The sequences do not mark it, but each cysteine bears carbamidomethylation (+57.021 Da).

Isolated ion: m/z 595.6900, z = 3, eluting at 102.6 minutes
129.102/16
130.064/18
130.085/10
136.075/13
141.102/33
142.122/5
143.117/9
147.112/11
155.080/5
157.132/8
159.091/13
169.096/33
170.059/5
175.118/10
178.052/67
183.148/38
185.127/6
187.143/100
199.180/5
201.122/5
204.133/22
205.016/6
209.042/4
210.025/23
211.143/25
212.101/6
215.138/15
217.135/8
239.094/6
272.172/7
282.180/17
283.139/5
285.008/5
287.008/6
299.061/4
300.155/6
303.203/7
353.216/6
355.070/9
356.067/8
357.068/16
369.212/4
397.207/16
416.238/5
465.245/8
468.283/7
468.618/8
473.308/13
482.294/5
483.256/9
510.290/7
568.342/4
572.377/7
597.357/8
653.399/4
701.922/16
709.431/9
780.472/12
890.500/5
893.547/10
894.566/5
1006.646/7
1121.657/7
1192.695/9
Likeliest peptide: TIPAPLADLLAHVGLVGK
Posterior probability: 99%
Formula: C83H141N21O22; Mass error: -4.4 ppm; Explained intensity: 40%; Cleavages seen: 14 of 17; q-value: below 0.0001; From protein: Fructose-1,6-bisphosphatase class 1 (fbp, A0A0K2GFZ5); Position in protein: 13-30; Protein's organism: Nitrospira moscoviensis; Neutral mass: 1784.048 Da
Explained peaks: 187.14 a2, 204.13 y2, 282.18 int IPA, 129.10 y1-H2O, 397.21 int PLAD, 701.92 y14^2+, 215.14 b2, 473.31 y5, 780.47 y8, 147.11 y1, 893.55 y9, 130.09 y1-NH3, 709.43 y7, 1192.70 y12, 510.29 int PLADL, 1006.65 y10, 303.20 y3, 1121.66 y11, 572.38 y6, 300.16 int LAD, 353.22 int APLA, 653.40 y13^2+

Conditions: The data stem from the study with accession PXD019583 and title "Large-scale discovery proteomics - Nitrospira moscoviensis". Sample origin: Nitrospira moscoviensis. Recorded for this sample: run type: fraction series; strain: M-1; genome: NZ_CP011801.1; material: cells; medium: NOB mineral salts medium with nitrite; setting: membrane bioreactor, steady state; extract: soluble protein fraction, high pH reversed-phase fractionated; fraction: high pH fraction 8. Peptides were produced with trypsin as the protease. Data were collected on Q Exactive.